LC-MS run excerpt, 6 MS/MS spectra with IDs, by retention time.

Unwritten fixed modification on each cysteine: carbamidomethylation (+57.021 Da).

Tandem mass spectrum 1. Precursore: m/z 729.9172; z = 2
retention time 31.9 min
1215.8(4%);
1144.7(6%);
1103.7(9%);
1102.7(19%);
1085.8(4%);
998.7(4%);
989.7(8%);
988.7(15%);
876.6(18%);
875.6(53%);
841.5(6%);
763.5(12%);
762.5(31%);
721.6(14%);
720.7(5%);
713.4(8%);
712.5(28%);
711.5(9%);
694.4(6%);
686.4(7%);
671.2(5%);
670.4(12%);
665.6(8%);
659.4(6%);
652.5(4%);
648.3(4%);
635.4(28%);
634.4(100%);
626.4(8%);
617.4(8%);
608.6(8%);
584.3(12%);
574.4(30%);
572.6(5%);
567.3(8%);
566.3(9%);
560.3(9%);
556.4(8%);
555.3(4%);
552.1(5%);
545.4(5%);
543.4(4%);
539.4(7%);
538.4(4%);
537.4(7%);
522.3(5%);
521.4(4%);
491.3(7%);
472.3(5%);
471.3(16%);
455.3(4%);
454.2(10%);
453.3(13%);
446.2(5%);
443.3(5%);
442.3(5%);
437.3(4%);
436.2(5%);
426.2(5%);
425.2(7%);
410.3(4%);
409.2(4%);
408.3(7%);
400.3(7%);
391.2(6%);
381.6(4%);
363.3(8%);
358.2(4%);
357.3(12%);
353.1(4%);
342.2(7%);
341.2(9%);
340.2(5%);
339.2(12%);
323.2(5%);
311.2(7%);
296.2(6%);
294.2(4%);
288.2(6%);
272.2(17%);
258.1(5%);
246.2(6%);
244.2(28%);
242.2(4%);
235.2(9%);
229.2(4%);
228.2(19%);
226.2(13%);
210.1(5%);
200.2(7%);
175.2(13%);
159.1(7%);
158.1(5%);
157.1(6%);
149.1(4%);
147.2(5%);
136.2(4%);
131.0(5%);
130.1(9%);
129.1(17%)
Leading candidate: ENLNILKPHQPR (99%)
Assignments:
| m/z | ion |
|---|---|
| 175.2 | y1+ |
| 226.2 | b2-H2O+ |
| 244.2 | b2+ |
| 272.2 | y2+ |
| 339.2 | b3-H2O+ |
| 357.3 | b3+ |
| 400.3 | y3+ |
| 453.3 | b4-H2O+ |
| 471.3 | b4+ |
| 472.3 | b4+ iso1 |
| 537.4 | y4+ |
| 556.4 | a5+ |
| 566.3 | b5-H2O+ |
| 584.3 | b5+ |
| 617.4 | y5-NH3+ |
| 634.4 | y5+ |
| 635.4 | y5+ iso1 |
| 665.6 | y11++ |
| 762.5 | y6+ |
| 763.5 | y6+ iso1 |
| 875.6 | y7+ |
| 876.6 | y7+ iso1 |
| 988.7 | y8+ |
| 989.7 | y8+ iso1 |
| 1085.8 | y9-NH3+ |
| 1102.7 | y9+ |
| 1103.7 | y9+ iso1 |
| 1215.8 | y10+ |

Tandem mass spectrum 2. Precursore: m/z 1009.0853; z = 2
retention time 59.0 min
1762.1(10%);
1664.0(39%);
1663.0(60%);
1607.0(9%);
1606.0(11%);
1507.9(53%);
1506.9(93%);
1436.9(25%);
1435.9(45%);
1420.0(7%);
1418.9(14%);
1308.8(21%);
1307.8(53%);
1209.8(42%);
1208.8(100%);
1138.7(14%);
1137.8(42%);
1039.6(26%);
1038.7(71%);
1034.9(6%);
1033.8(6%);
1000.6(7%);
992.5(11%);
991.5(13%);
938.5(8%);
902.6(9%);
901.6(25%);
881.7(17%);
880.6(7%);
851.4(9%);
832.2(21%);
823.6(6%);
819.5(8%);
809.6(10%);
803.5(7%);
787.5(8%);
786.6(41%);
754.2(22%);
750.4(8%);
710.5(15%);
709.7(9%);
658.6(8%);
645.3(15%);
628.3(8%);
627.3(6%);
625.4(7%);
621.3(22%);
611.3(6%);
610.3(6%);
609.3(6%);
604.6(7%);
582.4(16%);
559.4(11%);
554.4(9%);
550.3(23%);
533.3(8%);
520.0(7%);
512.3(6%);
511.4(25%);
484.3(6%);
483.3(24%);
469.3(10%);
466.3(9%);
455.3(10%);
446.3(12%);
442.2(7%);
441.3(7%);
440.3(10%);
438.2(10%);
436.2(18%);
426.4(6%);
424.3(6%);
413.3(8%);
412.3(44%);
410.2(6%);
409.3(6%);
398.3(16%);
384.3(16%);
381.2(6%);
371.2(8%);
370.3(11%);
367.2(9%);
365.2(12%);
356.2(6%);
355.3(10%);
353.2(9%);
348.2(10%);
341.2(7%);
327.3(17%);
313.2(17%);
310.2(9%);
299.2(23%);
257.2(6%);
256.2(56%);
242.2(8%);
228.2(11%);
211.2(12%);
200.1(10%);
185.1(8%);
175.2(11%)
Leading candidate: AALVGVAQVAVHDQVLSALR (99%)
Assignments:
| m/z | ion |
|---|---|
| 175.2 | y1+ |
| 228.2 | a3+ |
| 256.2 | b3+ |
| 327.3 | a4+ |
| 341.2 | y3-H2O+ |
| 355.3 | b4+ |
| 384.3 | a5+ |
| 412.3 | b5+ |
| 413.3 | b5+ iso1 |
| 446.3 | y4+ |
| 483.3 | a6+ |
| 511.4 | b6+ |
| 512.3 | b6+ iso1 |
| 554.4 | a7+ |
| 559.4 | y5+ |
| 582.4 | b7+ |
| 658.6 | y6+ |
| 710.5 | b8+ |
| 754.2 | y14++ |
| 786.6 | y7+ |
| 787.5 | y7+ iso1 |
| 803.5 | y15++ |
| 809.6 | b9+ |
| 832.2 | y16++ |
| 880.6 | b10+ |
| 881.7 | y17++ |
| 901.6 | y8+ |
| 902.6 | y8+ iso1 |
| 1038.7 | y9+ |
| 1039.6 | y9+ iso1 |
| 1137.8 | y10+ |
| 1138.7 | y10+ iso1 |
| 1208.8 | y11+ |
| 1209.8 | y11+ iso1 |
| 1307.8 | y12+ |
| 1308.8 | y12+ iso1 |
| 1418.9 | y13-NH3+ |
| 1420.0 | y13-NH3+ iso1 |
| 1435.9 | y13+ |
| 1436.9 | y13+ iso1 |
| 1506.9 | y14+ |
| 1507.9 | y14+ iso1 |
| 1606.0 | y15+ |
| 1607.0 | y15+ iso1 |
| 1663.0 | y16+ |
| 1664.0 | y16+ iso1 |
| 1762.1 | y17+ |

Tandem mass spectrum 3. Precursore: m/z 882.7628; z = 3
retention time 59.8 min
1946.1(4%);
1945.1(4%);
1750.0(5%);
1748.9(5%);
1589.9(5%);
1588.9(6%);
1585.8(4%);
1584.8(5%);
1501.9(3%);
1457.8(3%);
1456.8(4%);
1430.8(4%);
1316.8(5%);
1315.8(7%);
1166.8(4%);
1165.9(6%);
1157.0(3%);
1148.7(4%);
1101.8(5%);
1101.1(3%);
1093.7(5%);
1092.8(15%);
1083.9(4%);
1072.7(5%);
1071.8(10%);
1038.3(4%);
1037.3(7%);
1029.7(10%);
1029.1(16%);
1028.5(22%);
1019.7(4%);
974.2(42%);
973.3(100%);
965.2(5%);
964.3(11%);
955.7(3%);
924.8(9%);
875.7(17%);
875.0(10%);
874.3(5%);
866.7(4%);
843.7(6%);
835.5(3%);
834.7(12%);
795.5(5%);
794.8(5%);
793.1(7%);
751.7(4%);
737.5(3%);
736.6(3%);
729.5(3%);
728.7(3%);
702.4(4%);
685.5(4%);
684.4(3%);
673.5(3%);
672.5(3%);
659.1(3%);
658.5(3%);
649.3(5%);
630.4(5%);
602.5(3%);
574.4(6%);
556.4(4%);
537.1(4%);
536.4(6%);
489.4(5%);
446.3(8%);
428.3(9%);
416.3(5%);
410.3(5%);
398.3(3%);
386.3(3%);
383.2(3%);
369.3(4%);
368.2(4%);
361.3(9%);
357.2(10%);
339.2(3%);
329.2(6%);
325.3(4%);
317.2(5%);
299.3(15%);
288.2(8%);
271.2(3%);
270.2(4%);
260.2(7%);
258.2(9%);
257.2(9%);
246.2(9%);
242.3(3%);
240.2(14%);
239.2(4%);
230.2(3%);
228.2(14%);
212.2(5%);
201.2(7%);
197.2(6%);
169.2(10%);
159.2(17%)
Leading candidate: SASAEQQPVCSADEDLREALQTIK (99%)
Assignments:
| m/z | ion |
|---|---|
| 159.2 | b2+ |
| 228.2 | b3-H2O+ |
| 242.3 | y2-H2O+ |
| 246.2 | b3+ |
| 260.2 | y2+ |
| 299.3 | b4-H2O+ |
| 317.2 | b4+ |
| 361.3 | y3+ |
| 428.3 | b5-H2O+ |
| 446.3 | b5+ |
| 489.4 | y4+ |
| 536.4 | y9++ |
| 556.4 | b6-H2O+ |
| 574.4 | b6+ |
| 602.5 | y5+ |
| 658.5 | y11++ |
| 673.5 | y6+ |
| 684.4 | b7-H2O+ |
| 702.4 | b7+ |
| 751.7 | y13++ |
| 875.0 | y15++ |
| 924.8 | y16++ |
| 964.3 | y17-H2O++ |
| 973.3 | y17++ |
| 1028.5 | y18-H2O++ or y18-NH3++ |
| 1037.3 | y18++ |
| 1071.8 | y9+ |
| 1072.7 | y9+ iso1 |
| 1101.1 | y19++ |
| 1315.8 | y11+ |
| 1316.8 | y11+ iso1 |
| 1430.8 | y12+ |
| 1501.9 | y13+ |
| 1588.9 | y14+ |
| 1589.9 | y14+ iso1 |
| 1748.9 | y15+ |
| 1750.0 | y15+ iso1 |
| 1945.1 | y17+ |
| 1946.1 | y17+ iso1 |

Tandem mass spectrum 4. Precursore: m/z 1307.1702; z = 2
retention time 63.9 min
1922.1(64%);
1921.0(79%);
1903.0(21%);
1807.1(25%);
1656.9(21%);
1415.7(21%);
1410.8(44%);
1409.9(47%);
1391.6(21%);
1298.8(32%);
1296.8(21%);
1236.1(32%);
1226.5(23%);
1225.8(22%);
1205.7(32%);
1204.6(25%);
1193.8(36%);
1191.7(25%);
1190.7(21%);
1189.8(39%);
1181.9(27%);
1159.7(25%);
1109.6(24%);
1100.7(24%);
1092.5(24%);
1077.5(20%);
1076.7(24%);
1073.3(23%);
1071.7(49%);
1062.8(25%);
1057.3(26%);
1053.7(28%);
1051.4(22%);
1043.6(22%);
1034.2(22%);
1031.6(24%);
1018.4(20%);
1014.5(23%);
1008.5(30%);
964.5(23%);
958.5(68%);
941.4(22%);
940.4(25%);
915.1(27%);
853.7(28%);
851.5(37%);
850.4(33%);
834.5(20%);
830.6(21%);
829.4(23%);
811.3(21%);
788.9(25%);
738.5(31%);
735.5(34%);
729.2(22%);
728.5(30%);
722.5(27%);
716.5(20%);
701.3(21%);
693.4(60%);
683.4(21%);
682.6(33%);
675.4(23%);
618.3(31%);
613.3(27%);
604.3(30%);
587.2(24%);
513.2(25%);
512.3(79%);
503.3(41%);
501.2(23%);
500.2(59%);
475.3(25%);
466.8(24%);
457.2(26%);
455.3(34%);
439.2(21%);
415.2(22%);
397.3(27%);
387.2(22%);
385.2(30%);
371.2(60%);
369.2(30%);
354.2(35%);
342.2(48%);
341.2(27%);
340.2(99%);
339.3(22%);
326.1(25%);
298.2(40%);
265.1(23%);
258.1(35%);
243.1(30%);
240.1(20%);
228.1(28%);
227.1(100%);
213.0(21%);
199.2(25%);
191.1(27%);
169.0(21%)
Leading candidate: IEQELDTEIKPIPAEVDPELYTA (99%)
Assignments:
| m/z | ion |
|---|---|
| 191.1 | y2+ |
| 243.1 | b2+ |
| 354.2 | y3+ |
| 371.2 | b3+ |
| 500.2 | b4+ |
| 501.2 | b4+ iso1 |
| 613.3 | b5+ |
| 675.4 | y6-H2O+ |
| 693.4 | y6+ |
| 728.5 | b6+ |
| 811.3 | b7-H2O+ |
| 829.4 | b7+ |
| 940.4 | b8-H2O+ |
| 958.5 | b8+ |
| 1043.6 | a9+ |
| 1071.7 | b9+ |
| 1204.6 | y11+ |
| 1296.8 | b11+ |
| 1409.9 | b12+ |
| 1410.8 | b12+ iso1 |
| 1903.0 | b17-H2O+ |
| 1921.0 | b17+ |
| 1922.1 | b17+ iso1 |

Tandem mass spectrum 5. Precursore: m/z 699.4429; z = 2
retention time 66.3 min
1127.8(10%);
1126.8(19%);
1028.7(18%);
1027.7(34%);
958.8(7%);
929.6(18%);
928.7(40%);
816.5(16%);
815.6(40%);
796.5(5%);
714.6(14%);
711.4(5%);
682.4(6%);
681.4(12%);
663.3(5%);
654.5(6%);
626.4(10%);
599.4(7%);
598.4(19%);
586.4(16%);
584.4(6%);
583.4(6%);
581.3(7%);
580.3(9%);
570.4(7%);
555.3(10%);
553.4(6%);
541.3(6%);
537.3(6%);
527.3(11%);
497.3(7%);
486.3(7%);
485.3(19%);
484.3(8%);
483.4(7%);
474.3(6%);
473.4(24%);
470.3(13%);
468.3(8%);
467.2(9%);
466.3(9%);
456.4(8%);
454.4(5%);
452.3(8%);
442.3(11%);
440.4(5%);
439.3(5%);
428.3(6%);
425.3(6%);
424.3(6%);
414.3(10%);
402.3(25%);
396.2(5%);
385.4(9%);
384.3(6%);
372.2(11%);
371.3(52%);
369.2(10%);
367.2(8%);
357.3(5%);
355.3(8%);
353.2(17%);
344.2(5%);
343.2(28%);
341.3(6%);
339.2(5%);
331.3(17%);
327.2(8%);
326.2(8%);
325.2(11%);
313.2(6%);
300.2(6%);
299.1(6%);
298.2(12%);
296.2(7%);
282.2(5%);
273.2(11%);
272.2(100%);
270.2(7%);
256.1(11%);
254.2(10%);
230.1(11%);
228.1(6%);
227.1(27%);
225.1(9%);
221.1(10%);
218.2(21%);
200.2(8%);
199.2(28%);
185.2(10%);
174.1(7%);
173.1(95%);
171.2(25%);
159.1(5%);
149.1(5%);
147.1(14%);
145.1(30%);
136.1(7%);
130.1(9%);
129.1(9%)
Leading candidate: TAVVVLTQIAAIAK (99%)
Assignments:
| m/z | ion |
|---|---|
| 129.1 | y1-H2O+ |
| 145.1 | a2+ |
| 147.1 | y1+ |
| 173.1 | b2+ |
| 218.2 | y2+ |
| 254.2 | b3-H2O+ |
| 272.2 | b3+ |
| 313.2 | y3-H2O+ |
| 331.3 | y3+ |
| 343.2 | a4+ |
| 353.2 | b4-H2O+ |
| 371.3 | b4+ |
| 372.2 | b4+ iso1 |
| 384.3 | y4-H2O+ |
| 402.3 | y4+ |
| 442.3 | a5+ |
| 452.3 | b5-H2O+ |
| 456.4 | y5-NH3+ |
| 470.3 | b5+ |
| 473.4 | y5+ |
| 474.3 | y5+ iso1 |
| 583.4 | b6+ |
| 586.4 | y6+ |
| 714.6 | y7+ |
| 815.6 | y8+ |
| 816.5 | y8+ iso1 |
| 928.7 | y9+ |
| 929.6 | y9+ iso1 |
| 1027.7 | y10+ |
| 1028.7 | y10+ iso1 |
| 1126.8 | y11+ |
| 1127.8 | y11+ iso1 |

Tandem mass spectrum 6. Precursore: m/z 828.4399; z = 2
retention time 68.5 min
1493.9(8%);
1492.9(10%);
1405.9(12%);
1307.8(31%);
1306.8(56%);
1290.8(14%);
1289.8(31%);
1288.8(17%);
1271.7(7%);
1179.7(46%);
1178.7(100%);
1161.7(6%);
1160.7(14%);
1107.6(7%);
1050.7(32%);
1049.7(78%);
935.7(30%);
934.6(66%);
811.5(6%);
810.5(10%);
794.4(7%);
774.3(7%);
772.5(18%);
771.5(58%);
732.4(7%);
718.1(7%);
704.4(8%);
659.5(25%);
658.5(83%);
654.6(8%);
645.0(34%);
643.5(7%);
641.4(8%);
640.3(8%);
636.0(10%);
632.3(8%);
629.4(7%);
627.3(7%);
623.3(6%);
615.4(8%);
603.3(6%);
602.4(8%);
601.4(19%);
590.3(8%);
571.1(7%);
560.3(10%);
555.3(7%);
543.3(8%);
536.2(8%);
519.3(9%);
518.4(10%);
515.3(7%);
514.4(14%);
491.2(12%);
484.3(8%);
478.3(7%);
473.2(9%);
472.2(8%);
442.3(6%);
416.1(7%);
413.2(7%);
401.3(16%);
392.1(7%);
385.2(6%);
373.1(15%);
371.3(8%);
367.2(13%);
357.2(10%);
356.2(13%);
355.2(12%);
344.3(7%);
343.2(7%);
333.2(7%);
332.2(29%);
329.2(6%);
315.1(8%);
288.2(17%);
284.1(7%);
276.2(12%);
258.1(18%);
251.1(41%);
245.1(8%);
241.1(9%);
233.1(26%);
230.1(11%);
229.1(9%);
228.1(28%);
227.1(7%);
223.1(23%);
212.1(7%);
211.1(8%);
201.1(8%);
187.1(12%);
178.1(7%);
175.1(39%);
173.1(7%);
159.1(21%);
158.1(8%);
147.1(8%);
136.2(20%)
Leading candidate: YSVQEDYLGSLLLR (99%)
Assignments:
| m/z | ion |
|---|---|
| 158.1 | y1-NH3+ |
| 175.1 | y1+ |
| 223.1 | a2+ |
| 233.1 | b2-H2O+ |
| 251.1 | b2+ |
| 288.2 | y2+ |
| 332.2 | b3-H2O+ |
| 401.3 | y3+ |
| 478.3 | b4+ |
| 514.4 | y4+ |
| 515.3 | y4+ iso1 |
| 590.3 | b5-NH3+ |
| 601.4 | y5+ |
| 602.4 | y5+ iso1 |
| 645.0 | y11-H2O++ |
| 658.5 | y6+ |
| 659.5 | y6+ iso1 |
| 704.4 | b6-H2O+ |
| 771.5 | y7+ |
| 772.5 | y7+ iso1 |
| 934.6 | y8+ |
| 935.7 | y8+ iso1 |
| 1049.7 | y9+ |
| 1050.7 | y9+ iso1 |
| 1160.7 | y10-H2O+ |
| 1178.7 | y10+ |
| 1179.7 | y10+ iso1 |
| 1288.8 | y11-H2O+ |
| 1306.8 | y11+ |
| 1307.8 | y11+ iso1 |
| 1405.9 | y12+ |
| 1492.9 | y13+ |
| 1493.9 | y13+ iso1 |

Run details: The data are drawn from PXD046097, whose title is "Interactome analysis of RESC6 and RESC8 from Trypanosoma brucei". Sample origin: Trypanosoma brucei. The sample: strain: procyclic form 29-13; material: mitochondrial extract; extract: streptavidin pulldown of biotinylated proteins; genotype: parental (no TurboID). Proteins were subjected to digestion with trypsin. The spectra come from Orbitrap Fusion Lumos, and fragmentation was by HCD. Fragment tolerance: 0.5 m/z.